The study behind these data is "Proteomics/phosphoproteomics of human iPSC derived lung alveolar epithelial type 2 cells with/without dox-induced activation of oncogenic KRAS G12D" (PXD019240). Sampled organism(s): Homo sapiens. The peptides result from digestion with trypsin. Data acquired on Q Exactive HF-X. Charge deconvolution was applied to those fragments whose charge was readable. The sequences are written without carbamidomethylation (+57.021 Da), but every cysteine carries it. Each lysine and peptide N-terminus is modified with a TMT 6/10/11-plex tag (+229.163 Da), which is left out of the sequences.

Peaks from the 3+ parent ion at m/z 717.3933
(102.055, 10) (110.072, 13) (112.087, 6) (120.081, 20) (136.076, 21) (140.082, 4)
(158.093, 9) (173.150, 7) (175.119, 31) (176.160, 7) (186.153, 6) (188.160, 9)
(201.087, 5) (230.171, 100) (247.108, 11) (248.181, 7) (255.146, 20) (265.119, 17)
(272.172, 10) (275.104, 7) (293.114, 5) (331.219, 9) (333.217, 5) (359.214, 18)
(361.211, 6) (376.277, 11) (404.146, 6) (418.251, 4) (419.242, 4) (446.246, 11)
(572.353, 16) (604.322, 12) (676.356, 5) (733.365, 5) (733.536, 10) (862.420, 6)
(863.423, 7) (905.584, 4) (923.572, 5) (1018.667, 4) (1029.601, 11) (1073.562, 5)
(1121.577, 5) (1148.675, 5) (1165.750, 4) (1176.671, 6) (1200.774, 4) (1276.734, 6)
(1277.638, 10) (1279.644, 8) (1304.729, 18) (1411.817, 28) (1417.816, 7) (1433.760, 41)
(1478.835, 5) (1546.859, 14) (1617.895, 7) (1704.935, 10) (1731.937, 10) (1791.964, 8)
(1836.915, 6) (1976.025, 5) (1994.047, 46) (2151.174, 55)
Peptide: ESPEKFQIEANFPR, 99%
Modified residues: only the fixed ones | Elemental formula: C92[13C]8H154N22[15N]2O28 | Protein match: FAS-associated factor 2 (FAF2, Q96CS3) | Position in protein: 396-409 | Observed mass: 2149.158 Da | Stretches of unproven order: P3-E4
Annotation: 102.055 imm E, 112.087 imm R-NH3, 120.081 imm F, 158.093 y1-NH3+, 175.119 y1+, 230.171 tag ion, 255.146 y2-NH3+, 272.172 y2+, 331.219 a1+, 359.214 b1+, 418.251 a2+, 419.242 y3+, 446.246 b2+, 604.322 y5+, 733.365 y6+, 1029.601 b5+, 1121.577 y9+, 1148.675 a6+, 1176.671 b6+, 1276.734 a7+, 1304.729 b7+, 1417.816 b8+, 1478.835 y10+, 1546.859 b9+, 1617.895 b10+, 1704.935 y12+, 1731.937 b11+, 1791.964 y13+